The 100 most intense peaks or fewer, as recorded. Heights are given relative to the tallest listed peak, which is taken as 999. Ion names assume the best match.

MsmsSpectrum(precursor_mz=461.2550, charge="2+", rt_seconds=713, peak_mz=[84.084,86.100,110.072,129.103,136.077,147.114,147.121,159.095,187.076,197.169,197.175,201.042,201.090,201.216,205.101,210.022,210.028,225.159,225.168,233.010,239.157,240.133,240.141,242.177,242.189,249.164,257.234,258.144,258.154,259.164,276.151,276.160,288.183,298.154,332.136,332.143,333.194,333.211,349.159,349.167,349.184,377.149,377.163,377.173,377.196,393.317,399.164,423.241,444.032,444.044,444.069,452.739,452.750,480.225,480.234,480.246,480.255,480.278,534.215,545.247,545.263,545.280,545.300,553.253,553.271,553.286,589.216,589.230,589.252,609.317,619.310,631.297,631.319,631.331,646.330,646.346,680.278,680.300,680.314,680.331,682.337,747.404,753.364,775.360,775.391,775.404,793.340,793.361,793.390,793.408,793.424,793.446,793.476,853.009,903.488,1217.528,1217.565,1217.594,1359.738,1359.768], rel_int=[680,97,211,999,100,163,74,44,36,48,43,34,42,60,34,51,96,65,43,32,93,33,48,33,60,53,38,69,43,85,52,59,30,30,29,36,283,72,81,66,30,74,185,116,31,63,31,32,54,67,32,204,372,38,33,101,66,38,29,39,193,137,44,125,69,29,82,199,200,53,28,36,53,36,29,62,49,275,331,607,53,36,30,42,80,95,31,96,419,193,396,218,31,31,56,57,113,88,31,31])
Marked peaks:
147.114	y_1 +K
276.151	y_2 +E
480.246	y_4 +GF
680.331	y_6 +AE
793.408	y_7 +L
242.189	b_2 +KL
646.346	b_6
775.404	b_7 +E
129.103	y_1-18
258.144	y_2-18
225.159	b_2-17
747.404	a_7
452.739	prec-17(2+)
Possible identities: {"KLAEGFEK": "95%"}
Modified residues: none
Molecular formula: C42H68N10O13
Mass error: -1.4 ppm
Cleavages seen: 5 of 7
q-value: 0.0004

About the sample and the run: The origin of the sample is Streptomyces globisporus. Sample conditions: material: mycelium; setting: rhizosphere isolate of wild medicinal plants; medium: ISP-4 broth; time: 3 days growth; extract: intracellular proteins, tryptic digest. Enzyme: trypsin. Mass spectrometer: TripleTOF 5600.